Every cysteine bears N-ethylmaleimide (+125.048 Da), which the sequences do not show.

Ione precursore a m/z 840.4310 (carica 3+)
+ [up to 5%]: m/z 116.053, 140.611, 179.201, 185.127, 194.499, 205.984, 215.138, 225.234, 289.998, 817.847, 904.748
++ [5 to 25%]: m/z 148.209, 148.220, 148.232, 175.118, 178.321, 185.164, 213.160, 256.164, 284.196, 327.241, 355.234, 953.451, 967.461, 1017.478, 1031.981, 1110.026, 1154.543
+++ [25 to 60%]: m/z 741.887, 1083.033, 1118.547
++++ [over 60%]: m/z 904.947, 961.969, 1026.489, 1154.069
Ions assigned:
  175.118 y(1)
  741.887 y(12)^2
  904.947 y(15)^2
  961.969 y(16)^2
  1026.489 y(17)^2
  1083.033 y(18)^2
  1118.547 y(19)^2
  1154.069 y(20)^2
  213.160 b(2)
  284.196 b(3)
  355.234 b(4)
  953.451 y(16)-17^2
  1017.478 y(17)-18^2
  1110.026 y(19)-17^2
  185.164 a(2)
  327.241 a(4)
  185.127 IA internal
  256.164 IAA internal
Candidates:
1. VIAAIENPNDVCVISARPYGHR | 90%
Mods: only the fixed ones
Chemical formula: C110H175N33O33S
Theoretical neutral mass: 2518.2751 Da
Mass error: -1.5 ppm
Share of listed intensity explained: 85%
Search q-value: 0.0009
Protein match: Small ribosomal subunit protein uS2 (FGENESH: predicted gene_3.346, A0A061AVR2)
Protein positions: 66-87
Neutral mass: 2518.271 Da

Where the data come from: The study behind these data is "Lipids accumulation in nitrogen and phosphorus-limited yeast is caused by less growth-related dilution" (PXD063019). The study covers Yarrowia lipolytica and Rhodotorula toruloides. Conditions of this sample: strain: IFO0880; material: cells; method: label-free data-dependent acquisition, Orbitrap Fusion Lumos. Protease: trypsin. MS2 fragmentation method: HCD.